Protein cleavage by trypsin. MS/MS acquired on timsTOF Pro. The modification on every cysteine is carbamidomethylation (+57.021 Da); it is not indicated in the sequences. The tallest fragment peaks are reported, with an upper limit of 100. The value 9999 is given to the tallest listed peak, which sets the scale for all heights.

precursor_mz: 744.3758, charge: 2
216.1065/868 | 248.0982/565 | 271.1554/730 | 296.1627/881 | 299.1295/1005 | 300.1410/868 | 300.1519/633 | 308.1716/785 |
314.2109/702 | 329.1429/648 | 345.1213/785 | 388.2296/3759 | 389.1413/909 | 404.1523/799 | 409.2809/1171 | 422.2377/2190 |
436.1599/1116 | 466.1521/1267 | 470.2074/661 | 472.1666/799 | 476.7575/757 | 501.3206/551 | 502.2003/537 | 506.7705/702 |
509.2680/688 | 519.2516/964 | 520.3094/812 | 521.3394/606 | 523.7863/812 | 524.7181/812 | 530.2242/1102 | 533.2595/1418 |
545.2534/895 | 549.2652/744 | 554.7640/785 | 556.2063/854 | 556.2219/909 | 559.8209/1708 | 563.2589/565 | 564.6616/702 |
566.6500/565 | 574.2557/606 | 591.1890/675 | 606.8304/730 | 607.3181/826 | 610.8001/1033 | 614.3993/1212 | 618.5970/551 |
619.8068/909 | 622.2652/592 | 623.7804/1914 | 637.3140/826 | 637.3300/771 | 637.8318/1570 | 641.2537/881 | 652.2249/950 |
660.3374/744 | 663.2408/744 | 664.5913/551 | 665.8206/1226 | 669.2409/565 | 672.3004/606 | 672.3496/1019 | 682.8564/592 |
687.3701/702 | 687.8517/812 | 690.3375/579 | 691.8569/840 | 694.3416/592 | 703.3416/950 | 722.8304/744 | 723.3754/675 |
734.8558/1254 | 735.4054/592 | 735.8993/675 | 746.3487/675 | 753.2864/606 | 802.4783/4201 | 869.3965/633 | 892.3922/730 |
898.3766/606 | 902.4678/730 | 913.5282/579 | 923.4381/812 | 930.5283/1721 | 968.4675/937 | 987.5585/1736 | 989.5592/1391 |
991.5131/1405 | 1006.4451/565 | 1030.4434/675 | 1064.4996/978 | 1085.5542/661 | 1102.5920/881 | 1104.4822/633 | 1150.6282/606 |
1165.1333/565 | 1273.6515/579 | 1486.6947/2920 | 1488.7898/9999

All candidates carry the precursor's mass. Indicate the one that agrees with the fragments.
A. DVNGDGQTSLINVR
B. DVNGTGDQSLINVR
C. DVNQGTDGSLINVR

Answer: A (DVNGDGQTSLINVR). Ion types: b and y; matched: 10 for A, 7 for B and 6 for C.

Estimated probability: 99%
Explained peaks: 329.14 b3, 388.23 y3, 501.32 y4, 614.40 y5, 637.33 y12(2+), 669.24 b7-17, 802.48 y7, 930.53 y8, 987.56 y9, 1085.55 y10-17, 1102.59 y10, 1273.65 y12